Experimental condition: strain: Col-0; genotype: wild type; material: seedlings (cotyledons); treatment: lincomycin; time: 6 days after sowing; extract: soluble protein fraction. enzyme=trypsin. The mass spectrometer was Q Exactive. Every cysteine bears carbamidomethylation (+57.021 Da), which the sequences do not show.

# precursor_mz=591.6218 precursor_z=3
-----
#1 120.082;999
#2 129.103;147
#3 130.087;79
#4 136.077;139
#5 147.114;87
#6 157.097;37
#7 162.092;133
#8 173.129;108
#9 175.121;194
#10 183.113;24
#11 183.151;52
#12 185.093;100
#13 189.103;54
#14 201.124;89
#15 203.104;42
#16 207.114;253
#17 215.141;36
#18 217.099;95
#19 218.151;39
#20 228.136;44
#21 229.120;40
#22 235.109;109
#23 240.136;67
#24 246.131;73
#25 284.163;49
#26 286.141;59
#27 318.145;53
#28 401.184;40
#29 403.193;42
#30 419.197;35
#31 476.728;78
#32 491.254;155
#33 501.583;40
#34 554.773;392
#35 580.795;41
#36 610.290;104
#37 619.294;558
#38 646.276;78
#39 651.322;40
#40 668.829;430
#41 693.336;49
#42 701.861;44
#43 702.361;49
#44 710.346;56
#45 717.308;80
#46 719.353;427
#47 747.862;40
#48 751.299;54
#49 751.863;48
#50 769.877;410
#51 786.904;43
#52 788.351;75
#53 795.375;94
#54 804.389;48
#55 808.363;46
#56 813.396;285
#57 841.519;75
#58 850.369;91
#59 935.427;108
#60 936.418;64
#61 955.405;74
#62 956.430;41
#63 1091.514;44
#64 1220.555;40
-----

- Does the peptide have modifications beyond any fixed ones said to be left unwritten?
  The answer is no.

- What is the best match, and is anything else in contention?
  FSTTVEGVFAAGDCRR
Est. probability: 99%

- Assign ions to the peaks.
  * 175.121 = y1+
* 491.254 = y3+
* 246.131 = y3++
* 403.193 = y7++
* 476.728 = y8++
* 554.773 = y10++
* 619.294 = y11++
* 668.829 = y12++
* 719.353 = y13++
* 769.877 = y14++
* 813.396 = y15++
* 235.109 = b2+
* 646.276 = y5-NH3+
* 717.308 = y6-NH3+
* 788.351 = y7-NH3+
* 935.427 = y8-NH3+
* 1091.514 = y10-NH3+
* 1220.555 = y11-NH3+
* 610.290 = y11-H2O++
* 710.346 = y13-H2O++
* 804.389 = y15-H2O++
* 217.099 = b2-H2O+
* 318.145 = b3-H2O+
* 419.197 = b4-H2O+
* 207.114 = a2+
* 129.103 = internal GV-CO
* 157.097 = internal GV
* 173.129 = internal TV-CO
* 183.113 = internal TV-H2O
* 185.093 = internal TT-H2O
* 201.124 = internal TV
* 203.104 = internal TT
* 229.120 = internal VE
* 286.141 = internal VEG
* 120.082 = Imm-F